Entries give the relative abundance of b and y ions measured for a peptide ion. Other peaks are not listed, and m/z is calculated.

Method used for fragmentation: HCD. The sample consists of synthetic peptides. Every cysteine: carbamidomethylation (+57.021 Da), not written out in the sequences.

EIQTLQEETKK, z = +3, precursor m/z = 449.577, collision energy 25
> (147.1128,51) [y1]
> (243.1339,38) [b2]
> (275.2078,26) [y2]
> (317.6740,26) [y5++]
> (371.1925,13) [b3]
> (376.2554,51) [y3]
> (381.7032,154) [y6++]
> (438.2453,333) [y7++]
> (472.2402,26) [b4]
> (488.7691,1000) [y8++]
> (505.2980,64) [y4]
> (552.7984,539) [y9++]
> (609.3405,26) [y10++]
> (634.3406,141) [y5]
> (762.3992,154) [y6]
> (875.4833,38) [y7]

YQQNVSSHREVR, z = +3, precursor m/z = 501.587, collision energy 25
> (274.1874,30) [y2]
> (292.1292,170) [b2]
> (392.2146,20) [y6++]
> (420.1878,20) [b3]
> (435.7307,50) [y7++]
> (485.2649,40) [y8++]
> (542.2863,170) [y9++]
> (606.3156,1000) [y10++]
> (615.2865,20) [b10++]
> (670.3449,130) [y11++]

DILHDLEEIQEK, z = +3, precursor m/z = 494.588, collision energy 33
> (147.1128,260) [y1]
> (229.1183,170) [b2]
> (240.1343,110) [b4++]
> (259.1526,50) [y4++]
> (276.1554,300) [y2]
> (297.6477,90) [b5++]
> (388.1953,60) [y6++]
> (404.2140,260) [y3]
> (418.7111,30) [b7++]
> (479.2613,90) [b4]
> (483.2324,20) [b8++]
> (517.2980,360) [y4]
> (570.7802,1000) [y9++]
> (594.2882,480) [b5]
> (627.3223,240) [y10++]
> (646.3406,370) [y5]
> (668.3250,10) [b11++]
> (707.3723,120) [b6]
> (775.3832,250) [y6]
> (836.4149,90) [b7]
> (888.4673,190) [y7]
> (965.4575,170) [b8]
> (1003.4942,420) [y8]
> (1140.5531,50) [y9]

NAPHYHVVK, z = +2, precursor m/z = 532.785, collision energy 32
> (147.1128,220) [y1]
> (186.0873,150) [b2]
> (246.1812,140) [y2]
> (283.1401,50) [b3]
> (345.2496,40) [y3]
> (360.6642,40) [b6++]
> (391.7190,170) [y6++]
> (410.1985,90) [b7++]
> (420.1990,30) [b4]
> (440.2454,1000) [y7++]
> (459.7327,10) [b8++]
> (475.7640,90) [y8++]
> (482.3085,70) [y4]
> (583.2623,20) [b5]
> (645.3719,200) [y5]
> (720.3212,100) [b6]
> (782.4308,110) [y6]
> (819.3896,100) [b7]
> (879.4835,390) [y7]
> (918.4581,70) [b8]

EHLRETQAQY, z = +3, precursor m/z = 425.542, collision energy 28
> (182.0812,920) [y1]
> (267.1088,170) [b2]
> (380.1928,70) [b3]
> (383.6957,130) [b6++]
> (447.7250,1000) [b7++]
> (483.2436,860) [b8++]
> (547.2729,190) [b9++]
> (766.3842,150) [b6]
> (894.4428,120) [b7]
> (895.4268,70) [y7]
> (965.4799,240) [b8]

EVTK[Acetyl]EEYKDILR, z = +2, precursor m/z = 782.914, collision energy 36
> (175.1190,330) [y1]
> (229.1183,180) [b2]
> (288.2030,120) [y2]
> (401.2871,530) [y3]
> (500.2715,10) [b4]
> (516.3140,240) [y4]
> (533.2824,20) [y8++]
> (618.3351,210) [y9++]
> (644.4090,260) [y5]
> (668.8590,310) [y10++]
> (718.3932,40) [y11++]
> (807.4723,490) [y6]
> (936.5149,670) [y7]
> (1049.5150,30) [b8]
> (1065.5575,1000) [y8]
> (1164.5419,20) [b9]
> (1235.6631,300) [y9]
> (1336.7107,390) [y10]

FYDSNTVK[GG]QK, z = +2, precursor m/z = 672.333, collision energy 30
> (147.1128,60) [y1]
> (275.1714,90) [y2]
> (311.1390,230) [b2]
> (426.1660,190) [b3]
> (459.7538,20) [y7++]
> (513.1980,30) [b4]
> (517.3093,430) [y3]
> (598.7990,80) [y9++]
> (616.3777,190) [y4]
> (627.2409,10) [b5]
> (717.4254,220) [y5]
> (728.2886,20) [b6]
> (827.3570,10) [b7]
> (831.4683,200) [y6]
> (918.5003,380) [y7]
> (1033.5272,1000) [y8]
> (1069.4949,20) [b8]
> (1196.5906,100) [y9]

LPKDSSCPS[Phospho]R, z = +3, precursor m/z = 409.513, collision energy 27
> (175.1190,310) [y1]
> (211.1441,120) [b2]
> (220.0887,1000) [y3++]
> (439.1701,290) [y3]
> (541.2980,130) [b5]
> (557.2234,830) [y9++]
> (628.3301,410) [b6]
> (888.2917,210) [y7]

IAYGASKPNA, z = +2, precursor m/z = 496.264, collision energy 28
> (185.1284,930) [b2]
> (301.1506,220) [y3]
> (348.1918,90) [b3]
> (404.2034,910) [y8++]
> (405.2133,40) [b4]
> (429.2456,80) [y4]
> (439.7220,40) [y9++]
> (476.2504,20) [b5]
> (516.2776,260) [y5]
> (587.3148,310) [y6]
> (644.3362,990) [y7]
> (807.3995,1000) [y8]
> (878.4366,340) [y9]

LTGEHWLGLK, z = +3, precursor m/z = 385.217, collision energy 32
> (147.1128,1000) [y1]
> (215.1390,130) [b2]
> (260.1969,170) [y2]
> (317.2183,520) [y3]
> (377.2239,670) [y6++]
> (430.3024,450) [y4]
> (470.2560,390) [y8++]
> (520.7798,350) [y9++]
> (538.2620,50) [b5]
> (616.3817,600) [y5]
> (724.3413,90) [b6]
> (753.4406,260) [y6]
> (882.4832,80) [y7]
> (894.4468,60) [b8]
> (939.5047,70) [y8]

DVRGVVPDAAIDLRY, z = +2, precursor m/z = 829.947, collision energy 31
> (182.0812,10) [y1]
> (338.1823,20) [y2]
> (371.2037,70) [b3]
> (451.2664,830) [y3]
> (455.2431,20) [b9++]
> (490.7616,20) [b10++]
> (527.2936,20) [b5]
> (566.2933,10) [y4]
> (626.3621,60) [b6]
> (722.8990,40) [y13++]
> (723.4148,60) [b7]
> (739.4097,80) [b14++]
> (772.4332,1000) [y14++]
> (821.4516,290) [y7]
> (838.4418,220) [b8]
> (909.4789,20) [b9]
> (980.5160,30) [b10]
> (1033.5312,100) [y9]
> (1093.6000,100) [b11]
> (1132.5997,30) [y10]
> (1208.6270,400) [b12]
> (1288.6896,50) [y12]